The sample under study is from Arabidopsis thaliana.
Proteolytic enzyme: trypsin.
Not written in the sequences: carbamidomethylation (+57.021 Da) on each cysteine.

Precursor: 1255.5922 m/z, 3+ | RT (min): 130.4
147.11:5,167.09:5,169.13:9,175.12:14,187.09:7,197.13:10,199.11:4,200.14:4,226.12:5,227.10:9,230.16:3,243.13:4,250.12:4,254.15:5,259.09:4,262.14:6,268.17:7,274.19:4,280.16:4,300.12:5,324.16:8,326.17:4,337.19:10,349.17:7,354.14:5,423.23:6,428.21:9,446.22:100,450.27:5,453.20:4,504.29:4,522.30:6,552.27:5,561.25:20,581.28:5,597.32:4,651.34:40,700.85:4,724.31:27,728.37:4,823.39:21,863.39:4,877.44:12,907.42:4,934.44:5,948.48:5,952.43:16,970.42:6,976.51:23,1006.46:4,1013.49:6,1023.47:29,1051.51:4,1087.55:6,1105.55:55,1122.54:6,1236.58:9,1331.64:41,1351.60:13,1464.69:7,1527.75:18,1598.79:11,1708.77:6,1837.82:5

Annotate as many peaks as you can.
147.11 y1 | 262.14 y2 | 349.17 y3 | 446.22 y4 | 561.25 y5 | 724.31 y6 | 823.39 y7 | 952.43 y8 | 1023.47 y9 | 1122.54 y10 | 1236.58 y11 | 1351.60 y12 | 1464.69 y13 | 1708.77 y15 | 1837.82 y16 | 522.30 b5 | 651.34 b6 | 326.17 b6(2+) | 877.44 b8 | 976.51 b9 | 1105.55 b10 | 1331.64 b12 | 1527.75 b14 | 1598.79 b15 | 428.21 y4-H2O | 504.29 b5-H2O | 1087.55 b10-H2O | 169.13 internal PV-CO | 197.13 internal PV | 199.11 internal EP-CO | 227.10 internal EP | 243.13 internal IE | 259.09 internal EE | 268.17 internal PVA | 300.12 internal DPS | 324.16 internal PEP | 354.14 internal SHE | 453.20 internal VSHE | 597.32 internal PVASIE

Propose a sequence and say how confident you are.
#1 VVVSHEPEVEPEPVASIEEEDLDNVAEVYDPSDK (very high)

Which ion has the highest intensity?
Peak m/z 446.22 -> y4: the last 4 residues (PSDK), charge 1+.